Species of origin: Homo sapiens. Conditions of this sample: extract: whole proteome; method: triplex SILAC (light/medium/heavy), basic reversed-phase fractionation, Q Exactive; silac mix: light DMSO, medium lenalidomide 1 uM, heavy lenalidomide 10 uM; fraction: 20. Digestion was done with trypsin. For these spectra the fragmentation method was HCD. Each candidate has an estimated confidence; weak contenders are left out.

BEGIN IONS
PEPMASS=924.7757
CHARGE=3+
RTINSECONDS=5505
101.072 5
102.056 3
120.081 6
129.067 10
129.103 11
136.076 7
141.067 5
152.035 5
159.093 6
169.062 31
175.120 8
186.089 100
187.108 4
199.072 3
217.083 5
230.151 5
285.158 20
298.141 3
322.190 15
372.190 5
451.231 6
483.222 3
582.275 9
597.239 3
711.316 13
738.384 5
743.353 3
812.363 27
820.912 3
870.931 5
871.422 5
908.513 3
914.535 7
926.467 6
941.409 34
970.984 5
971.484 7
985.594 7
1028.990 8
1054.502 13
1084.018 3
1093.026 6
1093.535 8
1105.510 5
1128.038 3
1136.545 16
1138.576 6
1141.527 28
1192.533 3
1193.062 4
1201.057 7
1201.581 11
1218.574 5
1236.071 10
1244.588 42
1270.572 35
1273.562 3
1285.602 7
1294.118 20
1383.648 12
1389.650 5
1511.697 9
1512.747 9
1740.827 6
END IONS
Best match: GQVSESEDSITKQIESLETEMEFR [confident]
Modifications: none
Precursor error: +8.8 ppm
Explained intensity: 79%
Backbone bonds with an ion: 19 of 23
Source protein: Chromosome-associated kinesin KIF4A (KIF4A, O95239)
Measured neutral mass: 2771.305 Da
Residues the ladder does not order: G1-Q2, E7-D8, S9-I10, T11-K12
Ion assignments:
immonium Q: 101.072
immonium E: 102.056
immonium F: 120.081
b(2)-NH3: 169.062
y(1): 175.120
b(2): 186.089
internal VS: 187.108
internal SE-H2O: 199.072
internal SE: 217.083
internal TK: 230.151
b(3): 285.158
y(2): 322.190
b(4): 372.190
y(3): 451.231
b(5)-H2O: 483.222
y(4): 582.275
y(5): 711.316
b(14)-NH3 2+: 743.353
y(6): 812.363
y(14) 2+: 870.931
y(7): 941.409
y(16) 2+: 970.984
y(16) 2+ iso1: 971.484
y(8): 1054.502
y(18)-H2O 2+: 1084.018
y(18) 2+: 1093.026
y(18) 2+ iso1: 1093.535
y(19)-NH3 2+: 1128.038
y(19) 2+: 1136.545
y(9): 1141.527
y(20) 2+: 1201.057
y(21)-NH3 2+: 1236.071
y(21) 2+: 1244.588
y(10): 1270.572
y(22)-NH3 2+: 1285.602
y(22) 2+: 1294.118
y(11): 1383.648
b(13): 1389.650
y(12): 1511.697